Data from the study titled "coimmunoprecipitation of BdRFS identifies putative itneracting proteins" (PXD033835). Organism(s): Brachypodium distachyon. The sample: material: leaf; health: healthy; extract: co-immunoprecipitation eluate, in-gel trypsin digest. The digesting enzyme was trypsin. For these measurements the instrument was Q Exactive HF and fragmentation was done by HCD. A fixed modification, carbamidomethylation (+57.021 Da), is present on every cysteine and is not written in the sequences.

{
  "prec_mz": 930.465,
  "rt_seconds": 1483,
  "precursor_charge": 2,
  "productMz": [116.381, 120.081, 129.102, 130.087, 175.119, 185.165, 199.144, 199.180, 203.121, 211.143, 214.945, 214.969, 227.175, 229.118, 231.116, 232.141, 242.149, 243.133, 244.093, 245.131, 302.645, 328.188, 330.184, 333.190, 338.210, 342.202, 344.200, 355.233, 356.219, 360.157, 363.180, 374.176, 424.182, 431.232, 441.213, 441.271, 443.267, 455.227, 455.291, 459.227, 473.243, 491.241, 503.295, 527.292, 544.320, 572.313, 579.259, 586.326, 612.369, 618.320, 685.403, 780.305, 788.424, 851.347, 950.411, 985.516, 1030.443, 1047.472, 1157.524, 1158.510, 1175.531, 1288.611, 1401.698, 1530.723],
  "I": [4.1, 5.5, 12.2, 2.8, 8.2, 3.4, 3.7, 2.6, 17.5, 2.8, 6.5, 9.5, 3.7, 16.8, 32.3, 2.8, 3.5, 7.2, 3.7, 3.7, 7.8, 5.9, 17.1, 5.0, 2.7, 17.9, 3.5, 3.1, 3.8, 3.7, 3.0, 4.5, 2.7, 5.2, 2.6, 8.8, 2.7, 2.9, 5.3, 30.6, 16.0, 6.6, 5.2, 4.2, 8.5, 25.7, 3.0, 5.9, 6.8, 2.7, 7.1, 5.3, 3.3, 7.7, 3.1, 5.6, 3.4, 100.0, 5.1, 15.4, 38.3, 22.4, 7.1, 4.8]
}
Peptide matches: {"MVVELIQPVACEQGMR": "almost certain"}
Modified residues: only the fixed ones
Elemental formula: C78H134N22O24S3
Theoretical neutral mass: 1858.9103 Da
Protein: Elongation factor Tu (LOC100830133, I1IB68)
Residues: 436-451
Species: Brachypodium distachyon
Precursor neutral mass: 1858.915 Da
Order taken from the database: M1-V2, C11-E12, G14-M15
What each peak is: 175.119 -> y1 +R | 363.180 -> y3 +GM | 491.241 -> y4 +Q | 780.305 -> y6 +CE | 851.347 -> y7 +A | 950.411 -> y8 +V | 1047.472 -> y9 +P | 1175.531 -> y10 +Q | 1288.611 -> y11 +I | 1401.698 -> y12 +L | 231.116 -> b2 +MV | 330.184 -> b3 +V | 459.227 -> b4 +E | 572.313 -> b5 +L | 685.403 -> b6 +I | 1030.443 -> y9-NH3 | 1157.524 -> y10-H2O | 1158.510 -> y10-NH3 | 579.259 -> y10-H2O²⁺ | 441.213 -> b4-H2O | 203.121 -> a2 | 431.232 -> a4 | 544.320 -> a5 | 199.144 -> internal VV | 199.180 -> internal LI-CO | 227.175 -> internal LI | 229.118 -> internal VE | 242.149 -> internal IQ | 243.133 -> internal EL | 328.188 -> internal VVE | 338.210 -> internal ELI-H2O | 342.202 -> internal VEL | 355.233 -> internal LIQ | 356.219 -> internal ELI | 441.271 -> internal VVEL